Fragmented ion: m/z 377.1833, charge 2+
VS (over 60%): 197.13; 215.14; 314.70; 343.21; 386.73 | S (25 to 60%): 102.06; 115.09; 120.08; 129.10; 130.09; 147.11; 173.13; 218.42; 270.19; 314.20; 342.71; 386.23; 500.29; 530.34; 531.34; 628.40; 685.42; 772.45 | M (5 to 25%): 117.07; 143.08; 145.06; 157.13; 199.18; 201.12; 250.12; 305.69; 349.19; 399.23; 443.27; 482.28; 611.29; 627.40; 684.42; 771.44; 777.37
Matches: {"AAFDVCK": "very strong, 98%"}
Calculated mass: 752.3527 Da; Measured neutral mass: 752.352 Da; Residues whose order the peaks leave open: F3-D4
Peaks accounted for: 129.10: y1-H2O | 115.09: a2 | 147.11: y1 | 130.09: y1-NH3 | 120.08: F immonium | 611.29: y5 | 250.12: y2 | 143.08: b2 | 349.19: y3

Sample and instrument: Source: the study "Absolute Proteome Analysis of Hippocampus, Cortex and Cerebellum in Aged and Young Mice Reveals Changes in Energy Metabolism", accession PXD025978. The specimen is from Mus musculus. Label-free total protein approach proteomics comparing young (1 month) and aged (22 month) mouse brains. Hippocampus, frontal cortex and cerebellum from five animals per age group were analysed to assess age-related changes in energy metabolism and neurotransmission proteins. The sample: strain: C57BL/10J; extract: SDS lysate, MED FASP LysC and trypsin digest. The peptides result from digestion with trypsin. MS/MS on Q Exactive HF, fragmentation by HCD.